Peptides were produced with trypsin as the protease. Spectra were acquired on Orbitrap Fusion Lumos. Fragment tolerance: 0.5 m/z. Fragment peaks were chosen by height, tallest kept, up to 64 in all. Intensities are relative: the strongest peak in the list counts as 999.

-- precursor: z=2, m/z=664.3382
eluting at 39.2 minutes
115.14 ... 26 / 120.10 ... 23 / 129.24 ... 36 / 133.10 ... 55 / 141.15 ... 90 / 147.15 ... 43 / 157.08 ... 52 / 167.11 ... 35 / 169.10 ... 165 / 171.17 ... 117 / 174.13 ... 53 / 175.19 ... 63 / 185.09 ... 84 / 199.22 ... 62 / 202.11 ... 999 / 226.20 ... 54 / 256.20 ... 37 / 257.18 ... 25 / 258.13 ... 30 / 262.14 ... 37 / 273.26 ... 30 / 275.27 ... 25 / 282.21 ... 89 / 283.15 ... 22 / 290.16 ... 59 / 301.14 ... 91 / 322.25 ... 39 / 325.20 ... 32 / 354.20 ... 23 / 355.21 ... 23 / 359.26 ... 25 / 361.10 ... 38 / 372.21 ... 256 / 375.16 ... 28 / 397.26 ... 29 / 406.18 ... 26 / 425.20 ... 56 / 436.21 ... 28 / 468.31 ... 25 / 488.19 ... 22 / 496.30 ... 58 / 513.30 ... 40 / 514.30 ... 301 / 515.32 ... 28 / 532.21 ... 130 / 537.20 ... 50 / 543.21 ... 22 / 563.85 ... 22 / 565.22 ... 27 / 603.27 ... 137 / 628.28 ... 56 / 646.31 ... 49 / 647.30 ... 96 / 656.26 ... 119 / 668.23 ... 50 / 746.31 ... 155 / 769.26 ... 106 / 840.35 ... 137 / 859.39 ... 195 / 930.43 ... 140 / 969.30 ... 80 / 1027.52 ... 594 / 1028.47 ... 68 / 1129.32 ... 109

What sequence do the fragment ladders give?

The precursor's neutral mass is 1326.662 Da, given m/z 664.3382 and charge 2+.

The y-ion series, read from the C-terminus, with a start of 19.018 (water plus a proton):
y1 147.15: +128.13 = K/Q
y2 275.27: +128.12 = K/Q
y3 372.21: +96.94 = P
y4 532.21: +160.00 = C(+57.02)
y5 603.27: +71.06 = A
y ion 746.31: +143.04 = a stretch of undetermined residues
y ion 859.39: +113.08 = L/I
y ion 930.43: +71.04 = A
y ion 1027.52: +97.09 = P
From: last y ion; to: whole peptide (MH+); difference: 300.15 = a gap consistent with H + Y, or N + W

In the b series, reading runs from the N-terminus and begins at a proton (1.007):
b2 202.11: +201.10 = a gap consistent with N + S
b3 301.14: +99.03 = V

From these steps alone: <gap 201.10>VPAL<gap 143.04>AC(+57.02)P(K/Q)(K/Q). Leu and Ile weigh the same, so both are written L.

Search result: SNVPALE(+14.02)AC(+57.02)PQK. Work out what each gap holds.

SN weighs 201.075, for the gap of 201.10.
E(+14.02) weighs 143.058, for the gap of 143.04.
The peptide's calculated mass is 1326.660 Da.

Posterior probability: 90%
Marked peaks: y1 147.15, y2 275.27, y3 372.21, y4 532.21, y5 603.27, y6 746.31, y7 859.39, y8 930.43, y9 1027.52, y10^2+ 563.85, b2 202.11, b3 301.14, y2-NH3 258.13, y3-H2O 354.20, y3-NH3 355.21, b2-NH3 185.09, b6-NH3 565.22, a2 174.13, a3 273.26, y9^2+ or y4-H2O 514.30, p-NH3^2+ 656.26, y9 iso1 1028.47